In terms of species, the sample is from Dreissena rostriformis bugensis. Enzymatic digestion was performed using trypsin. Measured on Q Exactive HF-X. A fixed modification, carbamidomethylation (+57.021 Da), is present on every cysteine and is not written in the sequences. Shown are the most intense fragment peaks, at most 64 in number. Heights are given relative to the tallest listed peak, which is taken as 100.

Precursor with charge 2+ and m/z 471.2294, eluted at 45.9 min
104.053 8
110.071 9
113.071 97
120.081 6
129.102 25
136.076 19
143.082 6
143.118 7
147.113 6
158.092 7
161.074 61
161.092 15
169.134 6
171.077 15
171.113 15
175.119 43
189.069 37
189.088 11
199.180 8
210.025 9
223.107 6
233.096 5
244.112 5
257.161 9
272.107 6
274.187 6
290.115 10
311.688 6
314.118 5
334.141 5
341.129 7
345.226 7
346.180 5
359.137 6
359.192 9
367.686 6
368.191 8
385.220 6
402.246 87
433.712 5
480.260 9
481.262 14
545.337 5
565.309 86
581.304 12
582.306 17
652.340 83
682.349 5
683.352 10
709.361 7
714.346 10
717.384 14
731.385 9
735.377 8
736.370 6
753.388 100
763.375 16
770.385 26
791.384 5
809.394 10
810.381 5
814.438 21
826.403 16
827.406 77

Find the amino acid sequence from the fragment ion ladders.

The precursor m/z of 471.2294 at charge 2+ translates to a neutral mass of 940.444 Da.

y series from the C-terminal end, starting value H2O + H+ (19.018):
y1 175.119: +156.101 = R
y2 274.187: +99.068 = V
y3 345.226: +71.039 = A
y4 402.246: +57.020 = G
y5 565.309: +163.063 = Y
y6 652.340: +87.031 = S
y7 753.388: +101.048 = T
Difference between MH+ and the last y ion: 188.06 = a gap that may be G + M, or S + T (this step gives no order)

Stepping through the b ions from the N-terminus, beginning from a proton (1.007):
b2 189.069: +188.062 = a gap that may be G + M, or S + T (this step gives no order)
b3 290.115: +101.046 = T

Combined: {188.062}TSYGAVR. These steps give only the mass of each gap.

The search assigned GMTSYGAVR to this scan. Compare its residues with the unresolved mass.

188.062 Da is GM, whose residues add up to 188.062.
Total: 940.444 Da calculated, 940.444 Da from the precursor.

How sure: 99%
Fragment ions: 104.05 = M immonium; 136.08 = Y immonium; 143.12 = internal AV-28; 158.09 = y1-17; 161.07 = a2; 161.09 = internal TS-28; 171.08 = internal TS-18; 171.11 = internal AV; 175.12 = y1; 189.07 = b2; 189.09 = internal TS; 233.10 = internal MT; 257.16 = y2-17; 272.11 = b3-18; 274.19 = y2; 290.12 = b3; 345.23 = y3; 359.14 = b4-18; 368.19 = y7-18(2+); 385.22 = y4-17; 402.25 = y4; 433.71 = y8-18(2+); 565.31 = y5; 652.34 = y6; 735.38 = y7-18; 753.39 = y7